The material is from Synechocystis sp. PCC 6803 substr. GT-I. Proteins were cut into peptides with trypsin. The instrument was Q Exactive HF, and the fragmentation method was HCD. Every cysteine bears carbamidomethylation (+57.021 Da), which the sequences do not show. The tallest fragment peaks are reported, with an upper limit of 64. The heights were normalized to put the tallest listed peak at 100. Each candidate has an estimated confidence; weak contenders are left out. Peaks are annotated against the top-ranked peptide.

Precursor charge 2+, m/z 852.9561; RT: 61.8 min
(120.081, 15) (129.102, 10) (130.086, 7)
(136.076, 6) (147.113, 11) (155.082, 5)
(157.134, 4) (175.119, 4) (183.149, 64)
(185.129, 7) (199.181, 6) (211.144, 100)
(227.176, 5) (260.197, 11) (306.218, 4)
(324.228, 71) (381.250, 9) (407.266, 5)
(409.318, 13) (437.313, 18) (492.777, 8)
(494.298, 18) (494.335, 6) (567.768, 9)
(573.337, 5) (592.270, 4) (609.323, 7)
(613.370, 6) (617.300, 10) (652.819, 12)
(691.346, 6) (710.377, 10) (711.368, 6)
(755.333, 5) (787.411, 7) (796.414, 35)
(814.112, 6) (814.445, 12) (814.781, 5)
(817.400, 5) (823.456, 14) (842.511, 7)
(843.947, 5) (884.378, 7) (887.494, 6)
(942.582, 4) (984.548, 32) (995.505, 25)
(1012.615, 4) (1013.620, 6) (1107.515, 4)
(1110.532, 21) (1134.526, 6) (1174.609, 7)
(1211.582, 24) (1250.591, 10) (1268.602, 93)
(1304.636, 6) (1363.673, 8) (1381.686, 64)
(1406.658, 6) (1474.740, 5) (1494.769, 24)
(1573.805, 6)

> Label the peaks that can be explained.
- b(2), 211.144
- y(12), 1268.602
- b(3), 324.228
- a(2), 183.149
- y(13), 1381.686
- y(15)(2+), 796.414
- y(9), 995.505
- y(14), 1494.769
- y(11), 1211.582
- y(10), 1110.532
- b(4), 437.313
- y(4), 494.298
- imm. F, 120.081
- y(7), 823.456
- a(4), 409.318
- y(2), 260.197
- y(1), 147.113
- y(12)-H2O, 1250.591
- y(6), 710.377
- y(1)-H2O, 129.102
- int PILG, 381.250
- y(13)-H2O, 1363.673
- y(1)-NH3, 130.086
- y(5), 609.323
- y(15)-H2O(2+), 787.411
- b(5), 494.335
- y(15)-H2O, 1573.805
- int IL-CO, 199.181
- y(13)(2+), 691.346
- y(3), 407.266
- parent-H2O(2+), 843.947
- int IL, 227.176
- b(3)-H2O, 306.218

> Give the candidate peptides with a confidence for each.
LPILGTDGDLTDSFLK, 99%

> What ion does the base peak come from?
The signal at m/z 211.144 corresponds to b(2), namely the first 2 residues (LP), charge 1+.

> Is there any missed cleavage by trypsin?
None were missed.